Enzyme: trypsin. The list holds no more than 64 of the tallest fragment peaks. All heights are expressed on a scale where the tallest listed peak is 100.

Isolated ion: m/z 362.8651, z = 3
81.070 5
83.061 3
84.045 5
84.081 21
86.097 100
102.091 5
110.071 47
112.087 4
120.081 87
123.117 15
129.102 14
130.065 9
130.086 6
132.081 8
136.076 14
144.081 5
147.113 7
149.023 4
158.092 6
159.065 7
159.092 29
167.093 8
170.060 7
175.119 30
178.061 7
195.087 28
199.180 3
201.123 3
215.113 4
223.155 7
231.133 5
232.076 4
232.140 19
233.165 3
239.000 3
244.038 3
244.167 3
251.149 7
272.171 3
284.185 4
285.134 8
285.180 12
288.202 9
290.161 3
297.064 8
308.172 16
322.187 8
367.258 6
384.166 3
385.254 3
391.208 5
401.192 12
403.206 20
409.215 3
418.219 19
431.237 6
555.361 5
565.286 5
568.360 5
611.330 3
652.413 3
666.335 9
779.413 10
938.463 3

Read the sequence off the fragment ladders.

With m/z 362.8651 and charge 3+, the precursor has a neutral mass of 1085.573 Da.

The y ions, taken from the C-terminus, build up from water plus a proton (19.018):
y1 175.119: +156.101 = R
y2 232.140: +57.021 = G
y3 418.219: +186.079 = W
y4 565.286: +147.067 = F
y5 666.335: +101.049 = T
y6 779.413: +113.078 = L/I
What is left from the last y ion to MH+: 307.17 = unidentified residues

These singly charged ions give only part of the sequence: [307.17 Da]LTFWGR. L is written for L/I.

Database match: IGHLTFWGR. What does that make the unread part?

The gap of 307.17 is IGH, calculated 307.164.
Its calculated mass is 1085.577 Da, and the precursor gives 1085.573.

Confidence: firm
Labelled peaks: immonium L/I (86.097), immonium H (110.071), immonium R-NH3 (112.087), immonium F (120.081), y1-NH3 (158.092), immonium W (159.092), internal GH-CO (167.093), y1 (175.119), internal GH (195.087), y2-NH3 (215.113), internal HL-CO (223.155), y2 (232.140), internal HL (251.149), b3-H2O (290.161), b3 (308.172), y3-NH3 (401.192), y3 (418.219), y4 (565.286), y5 (666.335), y6 (779.413)